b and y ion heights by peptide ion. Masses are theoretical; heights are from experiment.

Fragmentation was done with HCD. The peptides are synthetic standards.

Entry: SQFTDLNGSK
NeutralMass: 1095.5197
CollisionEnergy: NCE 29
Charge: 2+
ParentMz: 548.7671
mz: [147.11, 216.10, 291.17, 363.17, 405.21, 441.22, 518.29, 633.32, 734.37, 881.44]
rel_int: [3, 66, 6, 4, 9, 3, 11, 15, 38, 100]
ion: ["y1", "b2", "y3", "b3", "y4", "y8++", "y5", "y6", "y7", "y8"]

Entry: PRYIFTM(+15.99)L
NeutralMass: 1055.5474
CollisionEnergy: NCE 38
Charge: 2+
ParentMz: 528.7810
mz: [132.10, 254.16, 265.66, 279.14, 339.19, 380.18, 389.72, 417.22, 530.31, 677.38, 778.42, 925.46]
rel_int: [44, 55, 6, 37, 6, 10, 6, 44, 100, 100, 68, 13]
ion: ["y1", "b2", "b4++", "y2", "b5++", "y3", "b6++", "b3", "b4", "b5", "b6", "b7"]

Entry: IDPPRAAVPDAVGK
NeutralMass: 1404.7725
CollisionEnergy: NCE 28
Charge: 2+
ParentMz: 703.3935
mz: [147.11, 204.13, 303.20, 374.24, 586.32, 589.34, 820.47, 1032.55, 1103.58, 1202.65]
rel_int: [2, 7, 2, 3, 3, 100, 2, 2, 1, 2]
ion: ["y1", "y2", "y3", "y4", "y6", "y12++", "b8", "b10", "b11", "b12"]